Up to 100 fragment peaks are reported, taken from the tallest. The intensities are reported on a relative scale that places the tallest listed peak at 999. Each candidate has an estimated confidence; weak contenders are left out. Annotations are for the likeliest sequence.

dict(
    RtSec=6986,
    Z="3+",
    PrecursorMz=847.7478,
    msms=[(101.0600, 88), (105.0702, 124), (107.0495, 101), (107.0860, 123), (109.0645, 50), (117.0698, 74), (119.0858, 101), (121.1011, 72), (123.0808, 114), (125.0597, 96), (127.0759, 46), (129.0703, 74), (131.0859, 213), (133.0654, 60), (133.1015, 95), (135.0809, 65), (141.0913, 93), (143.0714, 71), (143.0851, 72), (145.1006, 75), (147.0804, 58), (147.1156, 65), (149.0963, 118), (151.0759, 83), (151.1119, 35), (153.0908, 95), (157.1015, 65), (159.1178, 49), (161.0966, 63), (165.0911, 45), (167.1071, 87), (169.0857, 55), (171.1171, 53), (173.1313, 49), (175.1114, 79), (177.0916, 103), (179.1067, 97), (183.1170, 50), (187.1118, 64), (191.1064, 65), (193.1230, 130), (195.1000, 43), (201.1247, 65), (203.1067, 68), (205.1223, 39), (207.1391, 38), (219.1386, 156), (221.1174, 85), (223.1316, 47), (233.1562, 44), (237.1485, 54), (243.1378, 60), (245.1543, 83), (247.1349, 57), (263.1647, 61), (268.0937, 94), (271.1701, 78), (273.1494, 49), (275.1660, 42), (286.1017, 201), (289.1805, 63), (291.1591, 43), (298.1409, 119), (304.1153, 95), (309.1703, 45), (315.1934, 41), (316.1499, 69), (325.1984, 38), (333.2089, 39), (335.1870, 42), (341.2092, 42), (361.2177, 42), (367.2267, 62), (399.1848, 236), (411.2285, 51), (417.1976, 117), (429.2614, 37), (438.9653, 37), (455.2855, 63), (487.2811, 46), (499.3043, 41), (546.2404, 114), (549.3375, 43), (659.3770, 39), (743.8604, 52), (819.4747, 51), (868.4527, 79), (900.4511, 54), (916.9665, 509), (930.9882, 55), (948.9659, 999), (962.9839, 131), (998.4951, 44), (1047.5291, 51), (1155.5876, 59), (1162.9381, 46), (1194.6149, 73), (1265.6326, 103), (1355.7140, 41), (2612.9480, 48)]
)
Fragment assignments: y1 at 147.1156 | b3-H2O at 286.1017 | b3 at 304.1153 | b4-H2O at 399.1848 | y3 at 411.2285 | b4 at 417.1976 | b5 at 546.2404 | y16^2 at 900.4511 | y17-CH4SO^2 at 916.9665 | y17^2 at 948.9659 | y18^2 at 998.4951 | y10 at 1155.5876 | y12 at 1355.7140
ID: [Formyl]-STSIEVPPM[Oxidation]AESLTEGSLKEYTK (confidence 35%)
Observed mass: 2540.222 Da

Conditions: The material is from Saccharomyces cerevisiae. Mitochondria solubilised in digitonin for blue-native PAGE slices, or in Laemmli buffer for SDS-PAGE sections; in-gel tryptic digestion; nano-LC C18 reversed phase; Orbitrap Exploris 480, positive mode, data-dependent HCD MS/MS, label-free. Experimental condition: material: mitochondria. Enzyme: trypsin. Tandem mass spectra were obtained on Orbitrap Exploris 480.